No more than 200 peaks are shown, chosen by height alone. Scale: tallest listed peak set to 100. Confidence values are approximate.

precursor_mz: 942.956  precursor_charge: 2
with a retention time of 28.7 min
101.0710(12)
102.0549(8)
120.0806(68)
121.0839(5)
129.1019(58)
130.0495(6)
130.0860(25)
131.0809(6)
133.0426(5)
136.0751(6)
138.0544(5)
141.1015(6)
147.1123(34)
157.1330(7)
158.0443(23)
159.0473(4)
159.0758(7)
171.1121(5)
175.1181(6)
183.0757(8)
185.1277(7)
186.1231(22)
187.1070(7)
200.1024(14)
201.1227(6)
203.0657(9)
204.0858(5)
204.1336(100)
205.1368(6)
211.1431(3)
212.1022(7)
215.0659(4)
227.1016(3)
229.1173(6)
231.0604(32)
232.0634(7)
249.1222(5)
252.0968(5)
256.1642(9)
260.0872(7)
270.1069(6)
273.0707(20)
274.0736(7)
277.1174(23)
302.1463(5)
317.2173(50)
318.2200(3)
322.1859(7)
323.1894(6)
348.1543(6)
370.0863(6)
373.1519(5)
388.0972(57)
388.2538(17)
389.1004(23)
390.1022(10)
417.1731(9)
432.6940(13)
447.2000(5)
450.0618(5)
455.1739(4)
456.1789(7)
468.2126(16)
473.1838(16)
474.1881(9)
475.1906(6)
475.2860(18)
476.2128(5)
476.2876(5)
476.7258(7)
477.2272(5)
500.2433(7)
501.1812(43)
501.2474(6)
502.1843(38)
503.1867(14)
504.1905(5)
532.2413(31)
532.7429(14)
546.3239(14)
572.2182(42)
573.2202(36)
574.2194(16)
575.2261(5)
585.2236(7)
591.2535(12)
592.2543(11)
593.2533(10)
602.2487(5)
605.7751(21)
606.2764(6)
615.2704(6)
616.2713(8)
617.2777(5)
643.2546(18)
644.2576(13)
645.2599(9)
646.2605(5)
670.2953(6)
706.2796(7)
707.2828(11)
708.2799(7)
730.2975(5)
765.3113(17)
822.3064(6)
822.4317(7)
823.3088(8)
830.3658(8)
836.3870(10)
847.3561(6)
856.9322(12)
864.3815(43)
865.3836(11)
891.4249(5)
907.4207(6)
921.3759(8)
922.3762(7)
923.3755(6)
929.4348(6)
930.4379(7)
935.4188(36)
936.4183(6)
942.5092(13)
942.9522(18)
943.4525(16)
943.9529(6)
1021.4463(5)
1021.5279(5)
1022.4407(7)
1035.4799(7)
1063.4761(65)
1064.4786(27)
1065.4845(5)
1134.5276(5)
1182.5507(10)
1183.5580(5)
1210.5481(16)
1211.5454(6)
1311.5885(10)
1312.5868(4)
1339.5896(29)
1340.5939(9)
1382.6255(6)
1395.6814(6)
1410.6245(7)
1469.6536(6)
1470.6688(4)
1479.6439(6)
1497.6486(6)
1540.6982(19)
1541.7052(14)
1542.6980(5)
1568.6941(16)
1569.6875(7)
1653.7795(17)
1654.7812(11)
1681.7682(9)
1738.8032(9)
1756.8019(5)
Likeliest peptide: D[+57.0215]SGREYVAQFEASALGK
Confidence: uncertain, 45%
Next best: [+57.0215]-DSGREYVAQFEASALGK - outside chance, 20%; DSGRE[+57.0215]YVAQFEASALGK - outside chance, 10%; something unlisted - outside chance, 25%
Same sequence; the site is what is uncertain.
Neutral mass: 1883.897 Da
Fragment ions (best match):
101.0710	imm Q
102.0549	imm E
120.0806	imm F
121.0839	imm F isotope
129.1019	y1-H2O
130.0860	y1-NH3
131.0809	int AS-CO
136.0751	imm Y
147.1123	y1
157.1330	int AL-CO
159.0758	int AS
171.1121	int VA
185.1277	int AL
186.1231	y2-H2O
187.1070	y2-NH3
200.1024	int AQ
204.1336	y2
205.1368	y2 isotope
249.1222	int FE-CO
260.0872	b2
277.1174	int FE
317.2173	y3
318.2200	y3 isotope
348.1543	int FEA
388.2538	y4
456.1789	b4-NH3
468.2126	b8++
475.2860	y5
476.2128	int AQFE
476.2876	y5 isotope
532.2413	b9++
532.7429	b9++ isotope
546.3239	y6
585.2236	b5-NH3
602.2487	b5
605.7751	b10++
606.2764	b10++ isotope
670.2953	b11++
765.3113	b6
822.4317	y8
836.3870	a7
847.3561	b7-NH3
856.9322	y16++
864.3815	b7
865.3836	b7 isotope
907.4207	a8
935.4188	b8
936.4183	b8 isotope
942.9522	p++
943.4525	p++ isotope
943.9529	p++ 2nd isotope
1021.5279	y10
1035.4799	a9
1063.4761	b9
1064.4786	b9 isotope
1065.4845	b9 2nd isotope
1182.5507	a10
1183.5580	a10 isotope
1210.5481	b10
1211.5454	b10 isotope
1311.5885	a11
1312.5868	a11 isotope
1339.5896	b11
1340.5939	b11 isotope
1382.6255	a12
1395.6814	y13-NH3
1410.6245	b12
1469.6536	a13
1470.6688	a13 isotope
1479.6439	b13-H2O
1497.6486	b13
1540.6982	a14
1541.7052	a14 isotope
1542.6980	a14 2nd isotope
1568.6941	b14
1569.6875	b14 isotope
1653.7795	a15
1654.7812	a15 isotope
1681.7682	b15
1738.8032	b16

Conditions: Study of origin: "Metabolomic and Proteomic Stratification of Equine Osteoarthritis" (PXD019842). The sample was sourced from Equus caballus. Sample details: material: synovial fluid; extract: ProteoMiner depleted. Cleavage enzyme: trypsin. The instrument in this experiment was Q Exactive.